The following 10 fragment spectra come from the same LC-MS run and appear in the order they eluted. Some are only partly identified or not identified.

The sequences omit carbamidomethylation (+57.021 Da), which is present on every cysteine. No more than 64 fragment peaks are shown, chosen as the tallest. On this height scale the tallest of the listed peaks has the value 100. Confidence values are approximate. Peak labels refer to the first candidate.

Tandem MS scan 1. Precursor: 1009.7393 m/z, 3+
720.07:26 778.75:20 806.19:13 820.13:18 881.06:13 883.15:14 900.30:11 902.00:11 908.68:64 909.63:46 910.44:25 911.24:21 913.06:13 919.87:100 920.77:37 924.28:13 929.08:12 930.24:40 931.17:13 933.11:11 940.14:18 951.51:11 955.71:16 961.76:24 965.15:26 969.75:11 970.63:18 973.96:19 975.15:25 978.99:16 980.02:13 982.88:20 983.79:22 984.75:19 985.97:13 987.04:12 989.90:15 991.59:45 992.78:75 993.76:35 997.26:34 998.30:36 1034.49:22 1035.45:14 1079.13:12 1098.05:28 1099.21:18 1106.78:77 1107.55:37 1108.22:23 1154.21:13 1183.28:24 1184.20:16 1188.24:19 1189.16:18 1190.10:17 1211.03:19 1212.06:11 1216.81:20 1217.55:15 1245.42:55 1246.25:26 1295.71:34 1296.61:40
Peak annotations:
| m/z | ion |
|---|---|
| 720.07 | y_7 |
| 883.15 | y_8 +Y |
| 940.14 | y_9 +G |
| 997.26 | y_10 +G |
| 908.68 | y_18++ |
| 1106.78 | y_22++ |
| 1188.24 | y_23++ +Y |
| 1216.81 | y_24++ +G |
| 1245.42 | y_25++ +G |
| 1295.71 | y_26++ +T |
| 965.15 | b_19++ |
| 1154.21 | b_23++ |
Best hit: YGSETGGYGSTEPGQYGSETGGYGSTEGNR with a sodium ion in place of a proton (+21.982 Da) (unlocalised) (confidence 0.40)
Neutral mass: 3026.196 Da

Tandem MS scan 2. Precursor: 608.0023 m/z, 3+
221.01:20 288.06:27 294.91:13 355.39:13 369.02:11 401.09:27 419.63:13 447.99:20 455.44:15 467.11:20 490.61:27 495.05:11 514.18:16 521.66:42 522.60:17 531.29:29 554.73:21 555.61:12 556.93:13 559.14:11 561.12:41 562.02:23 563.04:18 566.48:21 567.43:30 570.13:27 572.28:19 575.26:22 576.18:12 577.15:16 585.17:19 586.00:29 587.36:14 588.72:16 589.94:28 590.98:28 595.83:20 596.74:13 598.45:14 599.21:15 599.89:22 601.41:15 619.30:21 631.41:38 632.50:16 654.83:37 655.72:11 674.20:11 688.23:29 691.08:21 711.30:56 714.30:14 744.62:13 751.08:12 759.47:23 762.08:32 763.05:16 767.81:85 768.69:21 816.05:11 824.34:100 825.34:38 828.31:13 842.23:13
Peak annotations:
| m/z | ion |
|---|---|
| 288.06 | y_2 +IR |
| 401.09 | y_3 +L |
| 514.18 | y_4 +L |
| 714.30 | y_6 +EA |
| 556.93 | y_10++ |
| 419.63 | b_8++ |
| 455.44 | b_9++ +A |
| 554.73 | b_11++ +AQ |
| 619.30 | b_12++ +E |
| 654.83 | b_13++ +A |
| 711.30 | b_14++ +L |
| 767.81 | b_15++ +L |
| 824.34 | b_16++ +I |
| 567.43 | y_5-H2O |
Best hit: GGRPENVQAAQEALLIR (confidence 0.99)
PTMs: none; Molecular formula: C77H132N26O25; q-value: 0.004; Neutral mass: 1820.985 Da

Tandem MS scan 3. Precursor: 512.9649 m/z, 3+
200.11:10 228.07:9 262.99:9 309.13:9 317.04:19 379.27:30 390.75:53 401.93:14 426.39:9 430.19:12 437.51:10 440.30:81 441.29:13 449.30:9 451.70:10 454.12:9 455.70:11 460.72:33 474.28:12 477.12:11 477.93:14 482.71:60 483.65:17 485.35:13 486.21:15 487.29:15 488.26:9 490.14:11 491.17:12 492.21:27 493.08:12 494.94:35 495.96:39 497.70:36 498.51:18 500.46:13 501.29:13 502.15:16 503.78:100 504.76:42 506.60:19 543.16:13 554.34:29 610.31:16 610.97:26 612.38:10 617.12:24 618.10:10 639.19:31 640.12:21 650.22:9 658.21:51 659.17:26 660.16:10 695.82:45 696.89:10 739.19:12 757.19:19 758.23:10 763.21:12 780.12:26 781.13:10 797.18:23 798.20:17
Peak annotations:
| m/z | ion |
|---|---|
| 317.04 | y_3 +GIK |
| 430.19 | y_4 +I |
| 543.16 | y_5 +L |
| 658.21 | y_6 +N(+0.98) |
| 379.27 | y_7++ +V |
| 460.72 | y_8++ +Y |
| 454.12 | b_4 |
| 617.12 | b_5 +Y |
| 309.13 | b_5++ |
| 390.75 | b_6++ +Y |
| 440.30 | b_7++ +V |
| 497.70 | b_8++ +N(+0.98) |
| 554.34 | b_9++ +L |
| 639.19 | b_11++ +IG |
| 695.82 | b_12++ +I |
| 618.10 | b_5 M+1 |
| 659.17 | y_6 M+1 |
Best hit: RPSLYYVN(+0.98)LIGIK (confidence 0.99)
PTMs: deamidation on N8; Molecular formula: C73H117N17O19; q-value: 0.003; Neutral mass: 1535.873 Da

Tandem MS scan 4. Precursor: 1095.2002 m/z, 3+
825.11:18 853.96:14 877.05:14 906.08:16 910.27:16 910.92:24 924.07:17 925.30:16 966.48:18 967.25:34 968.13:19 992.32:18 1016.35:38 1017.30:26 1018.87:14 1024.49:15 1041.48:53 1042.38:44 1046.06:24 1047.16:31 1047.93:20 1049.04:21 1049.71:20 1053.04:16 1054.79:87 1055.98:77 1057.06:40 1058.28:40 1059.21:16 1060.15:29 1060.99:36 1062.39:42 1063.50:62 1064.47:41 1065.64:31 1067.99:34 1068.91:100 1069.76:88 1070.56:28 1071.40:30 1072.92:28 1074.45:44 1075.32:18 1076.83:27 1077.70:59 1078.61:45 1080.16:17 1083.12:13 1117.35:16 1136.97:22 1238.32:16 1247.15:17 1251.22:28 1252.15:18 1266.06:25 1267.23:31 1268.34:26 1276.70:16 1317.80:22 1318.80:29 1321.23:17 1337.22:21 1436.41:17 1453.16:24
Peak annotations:
| m/z | ion |
|---|---|
| 992.32 | y_8 |
| 825.11 | y_16++ |
| 967.25 | b_19++ |
| 1016.35 | b_20++ +V |
| 1247.15 | b_25++ |
| 1238.32 | y_24++ or b_25-H2O++ |
Best hit: IPHPYLSPPDPVTGYGGAIVDSGTTFTYM(+15.99)GR as its M+1 isotope (confidence 0.80)
Neutral mass: 3282.579 Da (M+1 peak)

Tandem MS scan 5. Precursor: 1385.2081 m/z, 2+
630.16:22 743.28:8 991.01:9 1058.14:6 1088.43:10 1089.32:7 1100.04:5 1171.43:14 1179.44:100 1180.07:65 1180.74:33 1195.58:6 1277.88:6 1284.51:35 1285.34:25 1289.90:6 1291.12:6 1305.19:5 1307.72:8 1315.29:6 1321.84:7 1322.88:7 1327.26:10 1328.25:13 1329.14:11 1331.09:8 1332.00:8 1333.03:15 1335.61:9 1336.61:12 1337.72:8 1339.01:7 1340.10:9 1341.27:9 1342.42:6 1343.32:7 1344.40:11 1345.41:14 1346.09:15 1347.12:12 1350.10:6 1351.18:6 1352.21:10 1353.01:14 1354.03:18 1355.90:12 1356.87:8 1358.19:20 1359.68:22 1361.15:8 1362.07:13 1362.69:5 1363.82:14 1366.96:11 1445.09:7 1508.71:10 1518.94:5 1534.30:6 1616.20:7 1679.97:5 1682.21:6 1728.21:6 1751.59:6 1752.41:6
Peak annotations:
| m/z | ion |
|---|---|
| 630.16 | y_6 |
| 743.28 | y_7 +I |
| 1058.14 | y_10 +TVD |
| 1751.59 | y_16 |
| 1179.44 | y_22++ |
| 1284.51 | y_24++ +PL |
| 1328.25 | y_25++ +S |
| 1327.26 | b_12 or y_13 |
| 1752.41 | y_16 M+1 |
Best hit: LSPLPPEPADFYNPTATVDIPLDSAK as its M+1 isotope (confidence 0.50); alternatively LSEEWREQHVNPSSIELVKQTMK as its M+1 isotope (confidence 0.15)
Different peptides fit this precursor.
Neutral mass: 2768.402 Da (M+1 peak)

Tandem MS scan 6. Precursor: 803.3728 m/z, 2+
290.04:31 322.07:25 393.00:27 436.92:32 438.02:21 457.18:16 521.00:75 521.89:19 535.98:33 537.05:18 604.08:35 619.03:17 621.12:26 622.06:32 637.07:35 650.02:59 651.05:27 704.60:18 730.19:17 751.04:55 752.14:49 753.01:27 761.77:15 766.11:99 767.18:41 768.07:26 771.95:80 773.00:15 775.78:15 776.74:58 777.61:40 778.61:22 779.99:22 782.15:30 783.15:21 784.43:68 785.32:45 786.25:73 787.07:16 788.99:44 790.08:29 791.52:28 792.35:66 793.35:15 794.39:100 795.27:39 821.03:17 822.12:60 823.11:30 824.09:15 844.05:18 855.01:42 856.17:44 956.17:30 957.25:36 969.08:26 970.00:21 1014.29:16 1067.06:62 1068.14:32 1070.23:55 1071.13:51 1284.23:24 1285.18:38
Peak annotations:
| m/z | ion |
|---|---|
| 322.07 | y_2 +M(+15.99)R |
| 393.00 | y_3 +A |
| 521.00 | y_4 +Q |
| 650.02 | y_5 +E |
| 751.04 | y_6 +T |
| 822.12 | y_7 +A |
| 969.08 | y_8 +F |
| 1070.23 | y_9 +T |
| 436.92 | b_4 |
| 535.98 | b_5 +V |
| 637.07 | b_6 +T |
| 956.17 | b_9 +FAT |
| 1284.23 | b_12 +EQA |
| 619.03 | b_6-H2O |
| 766.11 | b_7-H2O |
| 794.39 | precursor-H2O++ |
| 521.89 | y_4 M+1 |
| 651.05 | y_5 M+1 |
| 767.18 | b_7-H2O M+1 |
| 823.11 | y_7 M+1 |
Best hit: (+27.99)-GFGFVTFATEQAM(+15.99)R (confidence 0.90)
PTMs: formylation on the N-terminus and oxidation on M13; Molecular formula: C72H104N18O22S; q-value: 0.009; Neutral mass: 1604.731 Da

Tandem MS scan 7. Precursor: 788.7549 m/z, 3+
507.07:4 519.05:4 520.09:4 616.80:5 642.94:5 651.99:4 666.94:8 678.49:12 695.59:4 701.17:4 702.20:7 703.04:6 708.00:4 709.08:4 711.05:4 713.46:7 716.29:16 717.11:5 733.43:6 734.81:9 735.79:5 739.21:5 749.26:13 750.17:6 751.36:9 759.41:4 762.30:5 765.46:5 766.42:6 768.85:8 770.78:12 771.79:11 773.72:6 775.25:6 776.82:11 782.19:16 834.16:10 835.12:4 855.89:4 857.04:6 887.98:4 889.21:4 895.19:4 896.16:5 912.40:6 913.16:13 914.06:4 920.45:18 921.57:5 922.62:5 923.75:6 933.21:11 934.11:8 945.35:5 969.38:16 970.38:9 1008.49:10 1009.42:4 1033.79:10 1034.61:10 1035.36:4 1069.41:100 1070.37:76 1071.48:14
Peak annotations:
| m/z | ion |
|---|---|
| 834.16 | y_7 |
| 678.49 | y_12++ |
| 734.81 | y_13++ +L |
| 913.16 | y_16++ +NEI |
| 969.38 | y_17++ +L |
| 1069.41 | y_19++ +AE |
| 751.36 | y_20+++ +I |
| 716.29 | b_13++ |
| 1008.49 | b_19++ |
| 835.12 | y_7 M+1 |
Best hit: LIAELNEILAHDVVDEAGLW(+15.99)K (confidence 0.75)
Neutral mass: 2363.243 Da

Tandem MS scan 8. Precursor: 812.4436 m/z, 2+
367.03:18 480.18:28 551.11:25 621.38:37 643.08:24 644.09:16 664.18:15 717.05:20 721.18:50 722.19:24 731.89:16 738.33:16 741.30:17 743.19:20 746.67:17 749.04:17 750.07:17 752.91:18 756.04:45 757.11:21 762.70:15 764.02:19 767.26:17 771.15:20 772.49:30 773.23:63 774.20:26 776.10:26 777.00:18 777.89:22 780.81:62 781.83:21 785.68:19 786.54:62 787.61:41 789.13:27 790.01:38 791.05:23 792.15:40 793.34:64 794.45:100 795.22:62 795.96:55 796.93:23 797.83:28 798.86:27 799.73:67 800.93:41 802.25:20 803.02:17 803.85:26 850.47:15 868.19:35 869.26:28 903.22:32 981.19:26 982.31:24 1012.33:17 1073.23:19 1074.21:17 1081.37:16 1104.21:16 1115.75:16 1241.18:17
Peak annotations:
| m/z | ion |
|---|---|
| 367.03 | y_3 +GYK |
| 480.18 | y_4 +L |
| 551.11 | y_5 +A |
| 664.18 | y_6 +L |
| 721.18 | y_7 +G |
| 868.19 | y_8 +F |
| 981.19 | y_9 +I |
| 643.08 | b_7 |
| 756.04 | b_8 +I |
| 903.22 | b_9 +F |
| 1073.23 | b_11 +GL |
| 722.19 | y_7 M+1 |
| 757.11 | b_8 M+1 |
Best hit: (+27.99)-TGAATNVIFGLALGYK (confidence 0.35)
Neutral mass: 1622.873 Da

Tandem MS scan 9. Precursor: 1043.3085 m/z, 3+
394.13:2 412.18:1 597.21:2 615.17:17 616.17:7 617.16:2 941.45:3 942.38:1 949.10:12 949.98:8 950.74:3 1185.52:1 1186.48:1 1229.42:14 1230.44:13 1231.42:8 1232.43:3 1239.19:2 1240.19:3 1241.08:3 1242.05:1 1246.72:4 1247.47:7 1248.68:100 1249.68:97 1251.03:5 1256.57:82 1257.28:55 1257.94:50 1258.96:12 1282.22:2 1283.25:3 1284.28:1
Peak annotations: -
Best hit: no peptide assigned
Neutral mass: 3126.904 Da

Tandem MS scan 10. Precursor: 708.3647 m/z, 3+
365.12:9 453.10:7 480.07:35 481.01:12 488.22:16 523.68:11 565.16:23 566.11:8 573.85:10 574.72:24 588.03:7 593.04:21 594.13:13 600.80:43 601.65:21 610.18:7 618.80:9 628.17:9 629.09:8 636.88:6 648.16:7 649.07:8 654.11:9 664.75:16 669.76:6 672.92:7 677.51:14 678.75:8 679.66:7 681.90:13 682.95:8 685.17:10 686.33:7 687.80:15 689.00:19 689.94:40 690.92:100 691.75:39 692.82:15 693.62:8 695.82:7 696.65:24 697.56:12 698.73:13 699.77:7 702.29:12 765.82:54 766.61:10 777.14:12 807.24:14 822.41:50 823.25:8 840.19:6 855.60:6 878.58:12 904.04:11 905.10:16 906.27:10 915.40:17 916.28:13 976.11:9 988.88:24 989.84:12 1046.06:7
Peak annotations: -
Best hit: not identified
Neutral mass: 2122.072 Da

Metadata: Peptides were produced with trypsin as the protease. Which fragmentation method? CID. Fragment masses are of low resolution, good to about 0.5 m/z.